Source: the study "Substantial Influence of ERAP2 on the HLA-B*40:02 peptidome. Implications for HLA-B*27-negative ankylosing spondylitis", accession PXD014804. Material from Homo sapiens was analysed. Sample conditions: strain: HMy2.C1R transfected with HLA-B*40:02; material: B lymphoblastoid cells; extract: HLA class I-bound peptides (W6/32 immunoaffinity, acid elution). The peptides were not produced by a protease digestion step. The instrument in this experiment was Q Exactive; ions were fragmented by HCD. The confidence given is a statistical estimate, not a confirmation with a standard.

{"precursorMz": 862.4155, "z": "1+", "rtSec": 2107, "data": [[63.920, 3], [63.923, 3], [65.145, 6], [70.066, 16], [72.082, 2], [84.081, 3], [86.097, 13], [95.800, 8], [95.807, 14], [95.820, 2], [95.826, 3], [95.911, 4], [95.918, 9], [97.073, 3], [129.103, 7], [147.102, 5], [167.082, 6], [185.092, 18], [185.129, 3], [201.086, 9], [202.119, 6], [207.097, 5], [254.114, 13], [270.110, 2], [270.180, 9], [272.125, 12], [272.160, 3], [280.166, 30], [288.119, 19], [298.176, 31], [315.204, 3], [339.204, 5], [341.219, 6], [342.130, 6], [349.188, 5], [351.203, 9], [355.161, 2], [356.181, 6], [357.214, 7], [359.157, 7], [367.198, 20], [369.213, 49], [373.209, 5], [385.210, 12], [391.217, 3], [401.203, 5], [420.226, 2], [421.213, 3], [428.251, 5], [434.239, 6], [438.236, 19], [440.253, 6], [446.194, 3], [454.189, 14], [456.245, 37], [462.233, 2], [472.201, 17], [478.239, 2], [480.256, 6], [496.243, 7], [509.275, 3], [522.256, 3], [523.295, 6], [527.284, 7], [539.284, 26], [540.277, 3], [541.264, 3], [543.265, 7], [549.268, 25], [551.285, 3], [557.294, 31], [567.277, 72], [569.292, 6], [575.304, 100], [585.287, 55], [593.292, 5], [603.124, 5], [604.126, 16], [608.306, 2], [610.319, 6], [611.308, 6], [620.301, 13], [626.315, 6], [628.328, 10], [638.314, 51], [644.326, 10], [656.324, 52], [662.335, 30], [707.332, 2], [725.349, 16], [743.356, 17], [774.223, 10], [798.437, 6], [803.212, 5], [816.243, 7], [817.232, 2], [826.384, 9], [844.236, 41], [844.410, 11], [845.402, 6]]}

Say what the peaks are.
207.10	y(2)
391.22	y(4)
575.30	y(6)
662.34	y(7)
201.09	b(2)
288.12	b(3)
472.20	b(5)
585.29	b(6)
656.32	b(7)
743.36	b(8)
373.21	y(4)-H2O
557.29	y(6)-H2O
644.33	y(7)-H2O
454.19	b(5)-H2O
567.28	b(6)-H2O
638.31	b(7)-H2O
725.35	b(8)-H2O
628.33	a(7)
844.41	prec-H2O
167.08	internal SP-H2O
185.09	internal SP
185.13	internal IA
254.11	internal SPS-H2O
272.13	internal SPS
272.16	internal SIA
280.17	internal PSI-H2O
298.18	internal PSI
369.21	internal PSIA
385.21	internal SPSI
456.25	internal PSIAS
70.07	immonium P
86.10	immonium L/I

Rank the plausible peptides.
AESPSIAST [0.99]